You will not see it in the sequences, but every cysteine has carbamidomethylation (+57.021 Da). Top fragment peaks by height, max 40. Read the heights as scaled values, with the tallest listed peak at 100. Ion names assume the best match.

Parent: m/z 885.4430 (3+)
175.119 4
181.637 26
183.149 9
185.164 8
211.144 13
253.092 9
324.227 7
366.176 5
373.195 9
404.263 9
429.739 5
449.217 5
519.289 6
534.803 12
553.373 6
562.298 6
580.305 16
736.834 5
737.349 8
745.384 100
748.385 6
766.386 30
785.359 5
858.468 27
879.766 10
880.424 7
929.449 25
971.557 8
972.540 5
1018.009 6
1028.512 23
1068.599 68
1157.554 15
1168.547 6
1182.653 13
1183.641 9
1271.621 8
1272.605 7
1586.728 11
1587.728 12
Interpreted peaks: 175.12 -> y1 +R, 404.26 -> y3 +TK, 519.29 -> y4 +D, 745.38 -> y6 +PE, 373.20 -> y6²⁺, 858.47 -> y7 +L, 429.74 -> y7²⁺, 971.56 -> y8 +L, 1068.60 -> y9 +P, 534.80 -> y9²⁺, 1182.65 -> y10 +N, 253.09 -> b2 +HD, 366.18 -> b3 +L, 580.31 -> b5 +TL, 766.39 -> b6 +W, 929.45 -> b7 +Y, 1028.51 -> b8 +V, 1157.55 -> b9 +E, 1271.62 -> b10 +N, 736.83 -> b12²⁺ +NS, 1586.73 -> b13 +N, 449.22 -> b4-H2O, 562.30 -> b5-H2O, 748.39 -> b6-H2O, 785.36 -> b13-NH3²⁺, 879.77 -> precursor-NH3³⁺, 183.15 -> internal-PL-CO, 211.14 -> internal-PL, 324.23 -> internal-PLL, 1587.73 -> b13 M+1
Possible sequences:
- HDLTLWYVENNSNPLLPEDTKR (0.99)
Modifications: none
Molecular formula: C118H180N32O38
Theoretical neutral mass: 2653.3136 Da
Bond coverage: 16 of 21
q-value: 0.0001
Source protein: Dolichyl-phosphate-mannose--protein mannosyltransferase 1 (PMT1, P33775)
Measured neutral mass: 2653.307 Da

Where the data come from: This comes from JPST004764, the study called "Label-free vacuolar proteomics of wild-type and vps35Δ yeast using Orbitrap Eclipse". The analysed material came from Saccharomyces cerevisiae. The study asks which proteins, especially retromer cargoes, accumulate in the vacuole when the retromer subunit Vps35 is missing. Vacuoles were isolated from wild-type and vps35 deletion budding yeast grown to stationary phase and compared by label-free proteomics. The sample: strain: BY4741; material: isolated vacuoles; genotype: vps35 deletion; time: stationary phase. Digestion enzyme: trypsin. Mass spectrometer Orbitrap Eclipse, fragmentation HCD.